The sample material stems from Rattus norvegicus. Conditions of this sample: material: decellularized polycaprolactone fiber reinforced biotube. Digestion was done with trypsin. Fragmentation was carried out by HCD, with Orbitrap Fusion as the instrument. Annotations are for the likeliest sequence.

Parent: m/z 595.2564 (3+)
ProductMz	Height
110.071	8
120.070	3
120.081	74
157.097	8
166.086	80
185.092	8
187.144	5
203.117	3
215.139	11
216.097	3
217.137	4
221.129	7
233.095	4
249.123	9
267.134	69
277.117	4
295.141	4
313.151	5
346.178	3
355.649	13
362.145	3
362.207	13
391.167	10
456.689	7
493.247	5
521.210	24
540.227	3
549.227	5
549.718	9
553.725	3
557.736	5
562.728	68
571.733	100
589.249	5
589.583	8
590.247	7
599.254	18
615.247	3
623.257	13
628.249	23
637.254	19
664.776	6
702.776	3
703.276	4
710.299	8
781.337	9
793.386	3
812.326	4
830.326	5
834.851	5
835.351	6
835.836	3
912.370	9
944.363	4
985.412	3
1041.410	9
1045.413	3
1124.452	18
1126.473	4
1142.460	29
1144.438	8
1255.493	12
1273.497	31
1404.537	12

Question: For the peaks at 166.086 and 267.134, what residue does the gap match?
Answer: The gap equals 101.048 and corresponds to threonine (T), which has a residue mass of 101.048.

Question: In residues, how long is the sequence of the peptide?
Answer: Number of residues: 15.

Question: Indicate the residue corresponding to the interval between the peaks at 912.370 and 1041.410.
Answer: Gap of 129.040 observed, consistent with residue mass 129.043 for glutamate (E).

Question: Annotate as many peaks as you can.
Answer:
| m/z | ion |
|---|---|
| 166.086 | y1 |
| 267.134 | y2 |
| 185.092 | b2 |
| 313.151 | b3 |
| 710.299 | b6 |
| 355.649 | b6(2+) |
| 781.337 | b7 |
| 391.167 | b7(2+) |
| 912.370 | b8 |
| 456.689 | b8(2+) |
| 1041.410 | b9 |
| 521.210 | b9(2+) |
| 1142.460 | b10 |
| 571.733 | b10(2+) |
| 1273.497 | b11 |
| 637.254 | b11(2+) |
| 1404.537 | b12 |
| 702.776 | b12(2+) |
| 249.123 | y2-H2O |
| 362.207 | y3-H2O |
| 493.247 | y4-H2O |
| 985.412 | y8-H2O |
| 834.851 | y14-H2O(2+) |
| 295.141 | b3-H2O |
| 1124.452 | b10-H2O |
| 562.728 | b10-H2O(2+) |
| 1255.493 | b11-H2O |
| 628.249 | b11-H2O(2+) |
| 157.097 | a2 |
| 589.249 | precursor-H2O(3+) |
| 589.583 | precursor-NH3(3+) |
| 187.144 | internal LT-CO |
| 215.139 | internal LT |
| 216.097 | internal SQ |
| 233.095 | internal TM |
| 346.178 | internal MLT |
| 110.071 | H immonium |
| 120.081 | F immonium |
| 703.276 | b12(2+) M+1 |
| 835.351 | y14-H2O(2+) M+1 |

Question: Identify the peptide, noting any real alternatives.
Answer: PSQMEHAMETMMLTF 0.99

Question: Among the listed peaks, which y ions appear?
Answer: y1 and y2.